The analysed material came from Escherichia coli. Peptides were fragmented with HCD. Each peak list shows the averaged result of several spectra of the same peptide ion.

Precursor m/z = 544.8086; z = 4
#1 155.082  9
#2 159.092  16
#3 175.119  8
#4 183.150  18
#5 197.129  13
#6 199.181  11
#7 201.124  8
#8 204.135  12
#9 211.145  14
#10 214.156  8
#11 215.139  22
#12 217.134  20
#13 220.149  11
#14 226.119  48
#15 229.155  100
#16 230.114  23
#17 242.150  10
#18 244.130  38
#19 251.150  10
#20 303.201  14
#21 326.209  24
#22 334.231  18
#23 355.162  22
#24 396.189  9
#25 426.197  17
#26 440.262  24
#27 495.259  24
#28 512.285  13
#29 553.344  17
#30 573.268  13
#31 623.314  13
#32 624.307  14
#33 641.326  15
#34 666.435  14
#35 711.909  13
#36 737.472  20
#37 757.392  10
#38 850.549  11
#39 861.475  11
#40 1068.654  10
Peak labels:
204.14	y(2) +GK
303.20	y(3) +V
440.26	y(4) +H
553.34	y(5) +L
666.44	y(6) +I
737.47	y(7) +A
850.55	y(8) +L
1068.65	y(10) +AF
711.91	y(13)^2+ +PQE
242.15	b(2) +QI
512.29	b(5) +GNV
641.33	b(6) +E
396.19	b(4)-17
495.26	b(5)-17
623.31	b(6)-18
624.31	b(6)-17
214.16	a(2)
355.16	int PQE
426.20	int PQEA
573.27	int PQEAF
Peptide: QIGNVELPQEAFLAILHVGK [99%]
PTMs: none | Intensity explained: 40% | Bonds covered: 12 of 19 | Protein: Elongation factor 4 (lepA, P60785) | Location: 577-596